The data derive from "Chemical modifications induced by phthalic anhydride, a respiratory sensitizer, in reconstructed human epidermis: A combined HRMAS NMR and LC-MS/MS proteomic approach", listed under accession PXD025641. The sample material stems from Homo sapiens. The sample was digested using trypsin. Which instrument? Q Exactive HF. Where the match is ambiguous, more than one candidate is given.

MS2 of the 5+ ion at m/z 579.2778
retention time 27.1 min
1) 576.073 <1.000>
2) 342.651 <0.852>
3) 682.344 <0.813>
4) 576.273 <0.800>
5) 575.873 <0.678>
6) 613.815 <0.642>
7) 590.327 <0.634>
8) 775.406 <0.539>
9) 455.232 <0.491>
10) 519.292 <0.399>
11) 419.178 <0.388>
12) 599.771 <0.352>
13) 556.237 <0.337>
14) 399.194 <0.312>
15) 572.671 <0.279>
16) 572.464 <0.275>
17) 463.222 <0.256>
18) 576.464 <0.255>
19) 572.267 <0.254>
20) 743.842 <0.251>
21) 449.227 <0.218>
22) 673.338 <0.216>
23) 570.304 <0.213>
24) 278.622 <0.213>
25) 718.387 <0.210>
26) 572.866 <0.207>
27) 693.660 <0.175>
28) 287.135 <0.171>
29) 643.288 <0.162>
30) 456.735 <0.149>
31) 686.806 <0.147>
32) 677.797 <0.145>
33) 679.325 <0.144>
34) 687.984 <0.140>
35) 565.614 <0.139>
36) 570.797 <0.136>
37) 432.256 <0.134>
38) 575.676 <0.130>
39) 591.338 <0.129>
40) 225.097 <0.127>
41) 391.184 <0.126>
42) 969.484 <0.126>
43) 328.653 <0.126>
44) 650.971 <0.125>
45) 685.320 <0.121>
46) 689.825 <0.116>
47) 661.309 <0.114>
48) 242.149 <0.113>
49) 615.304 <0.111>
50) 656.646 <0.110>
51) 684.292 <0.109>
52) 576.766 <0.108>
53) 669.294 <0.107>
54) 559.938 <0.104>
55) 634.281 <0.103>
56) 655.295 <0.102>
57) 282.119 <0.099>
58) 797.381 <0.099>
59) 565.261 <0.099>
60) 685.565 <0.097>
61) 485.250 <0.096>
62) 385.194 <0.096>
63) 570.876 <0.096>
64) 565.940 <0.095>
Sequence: HGSHHQLQSADSSR[+0.9840]HSGIGHGQASSAVR
Posterior probability: 90%
PTMs: citrullination on R14 | Chemical formula: C116H182N46O42 | Calculated monoisotopic mass: 2891.3520 Da | Bond coverage: 19 of 27 | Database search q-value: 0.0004 | Species: Homo sapiens
Interpreted peaks: 576.073 parent-NH3 5+ M+1; 342.651 b6 2+; 682.344 y14 2+; 576.273 parent-NH3 5+ M+2; 575.873 parent-NH3 5+; 613.815 y13 2+; 590.327 y6; 775.406 y8; 455.232 y14 3+; 519.292 y5; 419.178 b4; 599.771 b11 2+; 556.237 b5; 399.194 b7 2+; 463.222 b8 2+; 673.338 y14-H2O 2+; 570.304 y12 2+; 278.622 b5 2+; 718.387 y7; 287.135 internal QSA; 643.288 b12 2+; 456.735 y9 2+; 686.806 b13 2+; 677.797 b13-H2O 2+; 565.614 y17 3+; 432.256 y4; 575.676 parent-H2O 5+; 225.097 internal SH; 391.184 a4; 969.484 y10; 242.149 internal QL; 656.646 y20 3+; 684.292 b6; 634.281 b12-H2O 2+; 282.119 b3; 797.381 b7; 485.250 y10 2+